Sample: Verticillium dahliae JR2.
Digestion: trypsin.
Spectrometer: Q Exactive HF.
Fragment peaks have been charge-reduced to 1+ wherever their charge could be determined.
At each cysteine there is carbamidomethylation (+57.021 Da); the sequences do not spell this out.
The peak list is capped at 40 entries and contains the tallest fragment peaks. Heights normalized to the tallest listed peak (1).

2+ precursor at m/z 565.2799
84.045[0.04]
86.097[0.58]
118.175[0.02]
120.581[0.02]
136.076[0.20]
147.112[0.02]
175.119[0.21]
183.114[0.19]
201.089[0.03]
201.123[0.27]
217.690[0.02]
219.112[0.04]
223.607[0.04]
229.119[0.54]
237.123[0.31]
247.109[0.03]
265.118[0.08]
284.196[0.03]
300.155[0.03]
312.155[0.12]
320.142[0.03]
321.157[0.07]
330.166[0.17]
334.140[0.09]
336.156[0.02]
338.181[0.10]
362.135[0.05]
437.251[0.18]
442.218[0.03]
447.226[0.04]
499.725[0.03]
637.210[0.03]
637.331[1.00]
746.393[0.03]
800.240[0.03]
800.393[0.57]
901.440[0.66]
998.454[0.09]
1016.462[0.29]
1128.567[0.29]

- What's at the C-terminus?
  Arginine, written R.

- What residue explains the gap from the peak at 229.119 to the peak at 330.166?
  Peak-to-peak difference 101.047; matches threonine (T), residue mass 101.048.

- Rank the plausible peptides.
  LDTYAEVYR
Probability: 0.99
Not ruled out: none

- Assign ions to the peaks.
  {"637.33": "y5", "901.44": "y7", "86.10": "L/I immonium", "800.39": "y6", "229.12": "b2", "237.12": "internal-TY-28", "1016.46": "y8", "201.12": "a2", "175.12": "y1", "136.08": "Y immonium", "437.25": "y3", "330.17": "b3", "312.16": "b3-18", "338.18": "y2", "998.45": "y8-18", "265.12": "internal-TY", "321.16": "y2-17", "84.05": "E-18 immonium", "442.22": "y7-18(2+)", "300.16": "internal-AEV", "247.11": "internal-TY-18", "201.09": "internal-AE", "336.16": "internal-TYA"}

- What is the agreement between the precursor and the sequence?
  Calculated m/z: 565.2798; error: +0.1 ppm.

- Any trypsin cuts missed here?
  Zero.

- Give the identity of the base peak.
  Assignment for m/z 637.331: y5, i.e. the last 5 residues (AEVYR), charge 1+.

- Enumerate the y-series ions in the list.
  y1, y2, y3, y5, y6, y7 and y8.